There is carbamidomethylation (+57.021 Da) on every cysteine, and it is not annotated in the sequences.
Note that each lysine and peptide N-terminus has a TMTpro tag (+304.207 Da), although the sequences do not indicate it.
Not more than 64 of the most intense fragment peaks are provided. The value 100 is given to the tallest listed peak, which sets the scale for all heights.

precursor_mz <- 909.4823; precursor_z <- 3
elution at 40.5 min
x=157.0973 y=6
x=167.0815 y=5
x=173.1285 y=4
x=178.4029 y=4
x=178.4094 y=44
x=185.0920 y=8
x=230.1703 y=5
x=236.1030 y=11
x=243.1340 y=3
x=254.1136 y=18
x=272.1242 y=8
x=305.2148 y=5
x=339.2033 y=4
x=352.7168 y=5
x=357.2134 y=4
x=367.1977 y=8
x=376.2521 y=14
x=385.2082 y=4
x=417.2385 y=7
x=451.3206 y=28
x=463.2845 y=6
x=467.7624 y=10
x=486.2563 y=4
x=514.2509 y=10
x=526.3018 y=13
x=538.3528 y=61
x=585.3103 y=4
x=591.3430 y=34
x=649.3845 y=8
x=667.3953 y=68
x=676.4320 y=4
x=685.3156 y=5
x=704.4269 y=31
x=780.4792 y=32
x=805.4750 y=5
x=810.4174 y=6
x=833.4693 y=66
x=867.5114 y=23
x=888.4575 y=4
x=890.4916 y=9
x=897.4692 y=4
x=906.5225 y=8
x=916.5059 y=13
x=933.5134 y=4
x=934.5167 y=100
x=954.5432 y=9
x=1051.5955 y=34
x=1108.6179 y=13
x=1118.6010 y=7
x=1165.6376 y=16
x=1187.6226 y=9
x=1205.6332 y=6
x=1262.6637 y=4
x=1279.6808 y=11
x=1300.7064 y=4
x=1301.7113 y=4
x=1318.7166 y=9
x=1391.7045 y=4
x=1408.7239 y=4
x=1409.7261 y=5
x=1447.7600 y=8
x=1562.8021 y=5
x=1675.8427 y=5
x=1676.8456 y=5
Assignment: ASQLETPSSLENGGPSSLESK (confident)
Modified residues: only the fixed ones | Mass error: -0.6 ppm | Matched intensity: 84% | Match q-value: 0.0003 | Observed mass: 2725.425 Da | Stretches of unproven order: P7-S8
Fragment ions: PS-CO internal (157.0973); PS-H2O internal (167.0815); PS internal (185.0920); LE internal (243.1340); PSS-H2O internal (254.1136); PSS internal (272.1242); tag ion (305.2148); b1 (376.2521); PSSL internal (385.2082); y1 (451.3206); b2 (463.2845); PSSLE internal (514.2509); y7²⁺ (526.3018); y2 (538.3528); b3 (591.3430); y3-H2O (649.3845); y3 (667.3953); a4 (676.4320); b4 (704.4269); y4 (780.4792); a5 (805.4750); b5 (833.4693); y5 (867.5114); y15-NH3²⁺ (888.4575); a6 (906.5225); b6-H2O (916.5059); b6 (934.5167); y6 (954.5432); y7 (1051.5955); y8 (1108.6179); b8 (1118.6010); y9 (1165.6376); b9-H2O (1187.6226); b9 (1205.6332); y10-NH3 (1262.6637); y10 (1279.6808); b10-H2O (1300.7064); b10-H2O isotope (1301.7113); b10 (1318.7166); y11-NH3 (1391.7045); y11 (1408.7239); y11 isotope (1409.7261); b11 (1447.7600); b14 (1675.8427); b14 isotope (1676.8456)

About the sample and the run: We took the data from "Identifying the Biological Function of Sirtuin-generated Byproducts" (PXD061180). In terms of species, the sample is from Homo sapiens. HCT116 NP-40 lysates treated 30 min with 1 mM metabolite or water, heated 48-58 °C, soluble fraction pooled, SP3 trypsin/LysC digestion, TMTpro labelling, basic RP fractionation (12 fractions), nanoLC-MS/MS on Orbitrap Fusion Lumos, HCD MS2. Conditions of this sample: strain: HCT116; material: cell lysate; extract: soluble fraction after 48-58 °C heat gradient; multiplexed treatments: water control, O-acetyl-ADP-ribose, ADP-ribose, nicotinamide, NAD, AMP (1 mM each). Proteins were subjected to digestion with trypsin. MS/MS on Orbitrap Fusion Lumos, fragmentation by HCD.